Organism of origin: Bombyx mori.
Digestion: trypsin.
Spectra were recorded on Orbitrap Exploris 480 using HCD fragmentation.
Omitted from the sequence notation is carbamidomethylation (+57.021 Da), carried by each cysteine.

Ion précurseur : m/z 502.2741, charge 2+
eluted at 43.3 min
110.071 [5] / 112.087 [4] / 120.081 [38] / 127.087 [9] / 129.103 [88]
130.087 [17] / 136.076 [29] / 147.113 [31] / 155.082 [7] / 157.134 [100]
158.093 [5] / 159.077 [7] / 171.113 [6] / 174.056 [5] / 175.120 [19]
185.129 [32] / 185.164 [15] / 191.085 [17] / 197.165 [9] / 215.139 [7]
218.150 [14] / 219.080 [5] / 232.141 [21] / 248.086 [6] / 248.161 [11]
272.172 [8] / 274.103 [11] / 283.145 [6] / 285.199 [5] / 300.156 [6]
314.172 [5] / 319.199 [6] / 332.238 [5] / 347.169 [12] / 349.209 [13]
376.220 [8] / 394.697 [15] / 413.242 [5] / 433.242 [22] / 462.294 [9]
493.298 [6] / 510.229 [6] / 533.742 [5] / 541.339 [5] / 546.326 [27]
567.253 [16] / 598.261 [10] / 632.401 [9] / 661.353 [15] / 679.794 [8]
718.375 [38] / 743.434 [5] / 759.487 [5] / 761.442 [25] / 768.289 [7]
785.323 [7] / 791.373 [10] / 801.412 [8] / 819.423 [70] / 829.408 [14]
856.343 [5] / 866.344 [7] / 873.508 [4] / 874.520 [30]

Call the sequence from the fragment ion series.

Neutral precursor mass: 1002.534 Da, from m/z 502.2741 at charge 2+.

Starting from water plus a proton (19.018), the y series reads from the C-terminus:
y1 147.113: +128.095 = K
y2 218.150: +71.037 = A
y3 319.199: +101.049 = T
y4 376.220: +57.021 = G
y5 433.242: +57.022 = G
y6 546.326: +113.084 = L/I
y7 661.353: +115.027 = D
y8 718.375: +57.022 = G
y9 819.423: +101.048 = T
Between the last y ion and the whole peptide (MH+): 184.12 = a gap, perhaps A + L/I

That gives {184.12}TGDLGGTAK; these steps do not settle the rest. L is written for L/I.

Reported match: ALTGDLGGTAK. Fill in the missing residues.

184.12 = AL (calculated 184.121)
Peptide mass: 1002.535 Da (calculated).

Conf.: 99%
Annotated peaks: 129.103 y1-H2O, 130.087 y1-NH3, 147.113 y1, 157.134 a2, 185.129 b2, 218.150 y2, 274.103 internal TGD, 319.199 y3, 376.220 y4, 433.242 y5, 546.326 y6, 661.353 y7, 718.375 y8, 801.412 y9-H2O, 819.423 y9
Likely interfering peptide: KLEAVLTTK [z=2] - 248.161 y2, 349.209 y3, 462.294 y4, 541.339 b5, 632.401 y6, 761.442 y7